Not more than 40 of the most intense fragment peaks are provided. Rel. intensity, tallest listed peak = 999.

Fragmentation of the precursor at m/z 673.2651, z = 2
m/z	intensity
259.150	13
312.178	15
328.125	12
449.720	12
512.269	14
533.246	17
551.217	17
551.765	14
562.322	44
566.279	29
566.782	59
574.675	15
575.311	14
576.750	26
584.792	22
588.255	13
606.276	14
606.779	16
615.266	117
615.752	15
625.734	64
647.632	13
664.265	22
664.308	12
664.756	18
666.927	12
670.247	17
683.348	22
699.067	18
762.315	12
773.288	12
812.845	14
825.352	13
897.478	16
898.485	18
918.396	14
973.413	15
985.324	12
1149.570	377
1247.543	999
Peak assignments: 562.32 = y5; 897.48 = y8; 512.27 = y10-H3PO4++; 551.22 = b11-H3PO4++; 664.27 = precursor-H2O++; 664.76 = precursor-NH3++
Call: GS[Phospho]GS[Phospho]PTHSLSQK (85%) / another sequence or form (15%)
Mods: phosphorylation on S2 and phosphorylation on S4
Calculated monoisotopic mass: 1344.5112 Da
Error: +3.3 ppm
Backbone bonds with an ion: 2 of 11
Protein: Protein PIMREG (PIMREG, Q9BSJ6)
Organism: Homo sapiens
Measured neutral mass: 1344.516 Da

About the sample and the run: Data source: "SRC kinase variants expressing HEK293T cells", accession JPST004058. This sample is of Homo sapiens origin. The digesting enzyme was trypsin.